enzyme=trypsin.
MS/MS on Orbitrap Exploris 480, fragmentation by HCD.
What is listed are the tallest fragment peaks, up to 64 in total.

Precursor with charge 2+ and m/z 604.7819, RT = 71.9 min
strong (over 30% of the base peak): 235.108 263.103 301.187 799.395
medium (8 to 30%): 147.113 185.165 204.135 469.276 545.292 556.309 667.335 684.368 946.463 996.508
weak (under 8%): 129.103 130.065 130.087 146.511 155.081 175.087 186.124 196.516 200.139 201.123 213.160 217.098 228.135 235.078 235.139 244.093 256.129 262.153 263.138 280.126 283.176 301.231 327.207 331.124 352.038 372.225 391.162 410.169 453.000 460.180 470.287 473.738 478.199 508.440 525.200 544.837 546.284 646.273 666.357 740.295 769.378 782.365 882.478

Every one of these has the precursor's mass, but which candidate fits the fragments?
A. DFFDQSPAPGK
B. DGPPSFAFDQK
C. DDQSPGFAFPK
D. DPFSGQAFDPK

Answer: A, DFFDQSPAPGK.

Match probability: 0.99
Fragment matches: {"a2": 235.108, "y3": 301.187, "y8": 799.395, "b2": 263.103, "y9": 946.463, "y5": 469.276, "y6": 556.309, "y2": 204.135, "y7": 684.368, "y7-NH3": 667.335, "y1": 147.113, "y1-H2O": 129.103, "y3-H2O": 283.176, "b3": 410.169, "DQ internal": 244.093, "FDQ internal": 391.162, "DQS internal": 331.124, "y4": 372.225, "y7-H2O": 666.357, "b6": 740.295, "b4": 525.200, "y8-NH3": 782.365, "y2-H2O": 186.124, "y9²⁺": 473.738, "PG internal": 155.081, "SPA internal": 256.129, "y5²⁺": 235.139, "y1-NH3": 130.087}